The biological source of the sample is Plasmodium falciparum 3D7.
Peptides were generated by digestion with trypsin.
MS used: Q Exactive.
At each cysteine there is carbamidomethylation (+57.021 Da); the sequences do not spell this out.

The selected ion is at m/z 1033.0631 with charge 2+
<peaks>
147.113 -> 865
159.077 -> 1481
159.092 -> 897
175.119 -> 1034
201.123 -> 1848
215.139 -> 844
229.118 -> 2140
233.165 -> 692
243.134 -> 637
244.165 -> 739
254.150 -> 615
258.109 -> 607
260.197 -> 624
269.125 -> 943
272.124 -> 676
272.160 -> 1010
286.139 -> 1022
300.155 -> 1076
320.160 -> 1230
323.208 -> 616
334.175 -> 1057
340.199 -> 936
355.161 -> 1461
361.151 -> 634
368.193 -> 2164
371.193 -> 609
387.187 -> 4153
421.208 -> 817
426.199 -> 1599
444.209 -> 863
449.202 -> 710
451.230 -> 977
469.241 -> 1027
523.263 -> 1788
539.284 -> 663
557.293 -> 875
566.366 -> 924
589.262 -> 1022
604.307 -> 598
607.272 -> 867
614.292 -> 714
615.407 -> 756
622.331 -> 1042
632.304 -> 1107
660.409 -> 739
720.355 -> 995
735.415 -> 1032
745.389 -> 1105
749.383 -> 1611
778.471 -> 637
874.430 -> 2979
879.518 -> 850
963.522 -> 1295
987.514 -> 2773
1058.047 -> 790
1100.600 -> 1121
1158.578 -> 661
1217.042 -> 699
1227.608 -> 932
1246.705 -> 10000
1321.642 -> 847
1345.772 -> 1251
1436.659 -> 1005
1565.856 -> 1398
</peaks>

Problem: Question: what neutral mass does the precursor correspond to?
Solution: Multiplying (m/z − 1.00728) by 2 gives a neutral mass of 2064.112 Da.

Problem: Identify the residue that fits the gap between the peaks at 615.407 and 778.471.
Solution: Observed difference: 163.064. Matching residue: tyrosine (Y). Residue mass: 163.063.

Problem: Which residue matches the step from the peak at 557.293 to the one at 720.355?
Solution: Observed difference: 163.062. Matching residue: tyrosine (Y). Residue mass: 163.063.

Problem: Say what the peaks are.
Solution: 1246.705 (y(12)), 387.187 (b(4)), 368.193 (int. PGGGV), 159.077 (b(2)), 1565.856 (y(15)), 1345.772 (y(13)), 320.160 (int. GYV), 300.155 (int. AID), 334.175 (int. IGY), 469.241 (int. PGGGVT), 286.139 (int. DIG), 272.160 (b(3)), 720.355 (b(7)), 269.125 (int. PGGG), 557.293 (b(6)), 147.113 (y(1)), 879.518 (y(7)), 421.208 (int. GVTY), 615.407 (y(5)), 244.165 (a(3)), 449.202 (int. DIGY), 539.284 (b(6)-H2O), 778.471 (y(6)), 260.197 (y(2)), 254.150 (b(3)-H2O)

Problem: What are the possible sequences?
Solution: SAIDIGYVPGGGVTYLEIIK
Estimated confidence: 99%